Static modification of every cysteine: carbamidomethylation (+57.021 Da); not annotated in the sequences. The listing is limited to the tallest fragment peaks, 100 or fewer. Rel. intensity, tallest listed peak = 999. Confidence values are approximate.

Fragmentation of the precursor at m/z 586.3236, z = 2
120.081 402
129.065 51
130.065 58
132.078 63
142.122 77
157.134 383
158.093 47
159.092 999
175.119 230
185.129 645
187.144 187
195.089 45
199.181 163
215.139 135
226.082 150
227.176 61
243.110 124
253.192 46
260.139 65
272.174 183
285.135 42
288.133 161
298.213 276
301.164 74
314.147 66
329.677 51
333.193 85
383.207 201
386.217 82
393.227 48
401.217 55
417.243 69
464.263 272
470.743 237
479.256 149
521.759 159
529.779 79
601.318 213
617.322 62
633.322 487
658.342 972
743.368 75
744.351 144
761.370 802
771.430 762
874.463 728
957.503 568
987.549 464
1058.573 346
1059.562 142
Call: ITWLGHAAFR
Confidence: very high
Modifications: none | Chemical formula: C56H82N16O12 | Theoretical neutral mass: 1170.6298 Da | Precursor error: +2.4 ppm | Intensity explained: 50% | Source protein: UPF0173 metal-dependent hydrolase BruAb2_0628 (BruAb2_0628, Q577Z5) | Position in protein: 3-12 | Observed mass: 1170.633 Da | Order taken from the database: A8-F9
Assignments: y1+ (175.119); y3+ (393.227); y4+ (464.263); y5+ (601.318); y5++ (301.164); y6+ (658.342); y6++ (329.677); y7+ (771.430); y7++ (386.217); y8+ (957.503); y8++ (479.256); y9++ (529.779); b2+ (215.139); b3+ (401.217); y1-NH3+ (158.093); y8-NH3++ (470.743); b3-H2O+ (383.207); a2+ (187.144); int. GH (195.089); int. TW-CO (260.139); int. TW (288.133); immonium F (120.081); immonium W (159.092)
Apparently also in the isolation window: IALLQSEIER (2+), giving b2+ (185.129); b3+ (298.213); y3+ (417.243); y5+ (633.322); y7+ (874.463); y8+ (987.549)

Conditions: Species: Brucella abortus. Sample details: strain: 104-M; material: cells. The digest was prepared with trypsin. The instrument used was Q Exactive.